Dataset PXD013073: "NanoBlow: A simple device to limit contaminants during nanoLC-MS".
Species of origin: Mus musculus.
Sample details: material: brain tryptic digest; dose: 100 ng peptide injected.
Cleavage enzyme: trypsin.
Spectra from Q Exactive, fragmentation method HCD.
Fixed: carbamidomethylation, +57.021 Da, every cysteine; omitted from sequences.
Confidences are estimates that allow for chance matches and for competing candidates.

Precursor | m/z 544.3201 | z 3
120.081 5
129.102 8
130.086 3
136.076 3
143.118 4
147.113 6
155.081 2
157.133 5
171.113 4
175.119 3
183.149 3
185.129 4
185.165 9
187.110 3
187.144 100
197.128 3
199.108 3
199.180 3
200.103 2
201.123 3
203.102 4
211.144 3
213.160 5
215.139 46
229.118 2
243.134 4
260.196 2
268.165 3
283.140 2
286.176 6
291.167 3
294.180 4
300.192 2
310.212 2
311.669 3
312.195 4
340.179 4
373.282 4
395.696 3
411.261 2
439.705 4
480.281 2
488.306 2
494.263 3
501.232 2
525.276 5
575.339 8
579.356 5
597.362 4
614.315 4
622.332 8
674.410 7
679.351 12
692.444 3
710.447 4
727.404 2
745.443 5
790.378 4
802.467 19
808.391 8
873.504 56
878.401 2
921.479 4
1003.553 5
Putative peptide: TPLVSVLLEGPPHSGK
Match confidence: fairly high
Mods: none
Elemental formula: C74H123N19O22
Calculated monoisotopic mass: 1629.9090 Da
Protein: Vesicle-fusing ATPase (Nsf, P46460)
Position in protein: 534-549
Taxon: Mus musculus
Precursor neutral mass: 1629.938 Da
Order not fixed by the main ion series: T1-P2, S5-V6, P12-H13, S14-G15
Peaks accounted for: 129.102 is y1-H2O, 130.086 is y1-NH3, 147.113 is y1, 171.113 is a2, 187.110 is y2-NH3, 199.108 is b2, 268.165 is VSV-H2O internal, 286.176 is VSV internal, 291.167 is y3, 294.180 is b3-H2O, 300.192 is LVS internal, 310.212 is PLV internal, 311.669 is y6^2, 312.195 is b3, 340.179 is y7^2, 395.696 is y8-H2O^2, 411.261 is b4, 480.281 is b5-H2O, 525.276 is y5, 579.356 is b6-H2O, 597.362 is b6, 622.332 is y6, 679.351 is y7, 710.447 is b7, 790.378 is y8-H2O, 808.391 is y8, 921.479 is y9